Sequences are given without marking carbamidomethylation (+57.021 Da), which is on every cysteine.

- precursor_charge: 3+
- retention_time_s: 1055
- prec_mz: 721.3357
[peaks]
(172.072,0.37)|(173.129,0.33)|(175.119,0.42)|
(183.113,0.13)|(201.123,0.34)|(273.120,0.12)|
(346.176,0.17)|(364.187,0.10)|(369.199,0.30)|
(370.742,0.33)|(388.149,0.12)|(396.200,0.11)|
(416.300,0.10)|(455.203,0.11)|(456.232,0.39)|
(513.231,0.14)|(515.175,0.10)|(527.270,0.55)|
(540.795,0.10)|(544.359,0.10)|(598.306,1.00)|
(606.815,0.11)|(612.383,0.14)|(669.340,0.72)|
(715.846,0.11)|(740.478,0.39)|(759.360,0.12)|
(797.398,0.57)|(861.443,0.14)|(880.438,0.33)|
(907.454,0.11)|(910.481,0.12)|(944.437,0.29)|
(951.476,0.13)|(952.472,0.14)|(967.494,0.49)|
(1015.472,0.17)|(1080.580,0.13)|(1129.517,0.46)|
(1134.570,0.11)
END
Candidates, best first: {"NGTDGSLSTSINAM[+15.9949]QAAASGHR": "confident, 99%"}
Calculated monoisotopic mass: 2160.9818 Da
Intensity explained: 71%
Protein match: Phospho-2-dehydro-3-deoxyheptonate aldolase (aroF, B6EGC3)
Location: 188-209
Ion assignments:
mz,ion
175.119,y1
369.199,y3
456.232,y4
527.270,y5
598.306,y6
669.340,y7
797.398,y8
944.437,y9
1015.472,y10
1129.517,y11
715.846,y14^2+
759.360,y15^2+
172.072,b2
273.120,b3
388.149,b4
880.438,y9-64
951.476,y10-64
515.175,b6-17
173.129,internal-SL-28
183.113,internal-SL-18
201.123,internal-SL
952.472,y10-64 isotope

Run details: The sample originates from Aliivibrio salmonicida LFI1238. Conditions of this sample: strain: LFI1238; medium: minimal medium with 1% beta-chitin as sole carbon source; time: mid-exponential phase. The digesting enzyme was trypsin. Fragmentation: HCD; instrument: Q Exactive.